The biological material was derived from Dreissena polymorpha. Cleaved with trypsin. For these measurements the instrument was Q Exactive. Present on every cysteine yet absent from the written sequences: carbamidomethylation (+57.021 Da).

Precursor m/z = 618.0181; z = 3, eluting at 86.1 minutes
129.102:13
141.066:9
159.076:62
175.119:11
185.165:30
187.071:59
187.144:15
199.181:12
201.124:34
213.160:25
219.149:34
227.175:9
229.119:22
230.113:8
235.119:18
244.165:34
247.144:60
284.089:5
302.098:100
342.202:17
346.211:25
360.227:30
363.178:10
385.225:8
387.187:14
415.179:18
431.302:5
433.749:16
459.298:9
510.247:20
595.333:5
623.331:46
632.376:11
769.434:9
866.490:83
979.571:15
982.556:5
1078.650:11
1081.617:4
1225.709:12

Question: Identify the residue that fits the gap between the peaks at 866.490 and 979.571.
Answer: The spacing comes out at 113.081. That corresponds to leucine or isoleucine (L/I), residue mass 113.084.

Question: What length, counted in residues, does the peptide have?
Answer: A total of 16 residues.

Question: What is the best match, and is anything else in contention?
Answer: DADILVFVIPHQFLPK (prob. 0.99)

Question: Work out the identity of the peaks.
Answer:
- y1-H2O, 129.10
- a2, 159.08
- int LV-CO, 185.17
- b2, 187.07
- int IL-CO, 199.18
- int DI-CO, 201.12
- int LV, 213.16
- int VF-CO, 219.15
- int IL, 227.18
- int DI, 229.12
- int PH, 235.12
- y2, 244.17
- int VF, 247.14
- b3-H2O, 284.09
- b3, 302.10
- int DIL, 342.20
- int VFV, 346.21
- int LVF, 360.23
- int PHQ, 363.18
- y6²⁺, 385.23
- a4, 387.19
- b4, 415.18
- y7²⁺, 433.75
- int LVFV, 459.30
- int PHQF, 510.25
- int PHQFL, 623.33
- y5, 632.38
- y6, 769.43
- y7, 866.49
- y8, 979.57
- y9, 1078.65
- y10, 1225.71

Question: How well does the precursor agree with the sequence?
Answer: A theoretical m/z of 618.0171 puts the error at +1.6 ppm.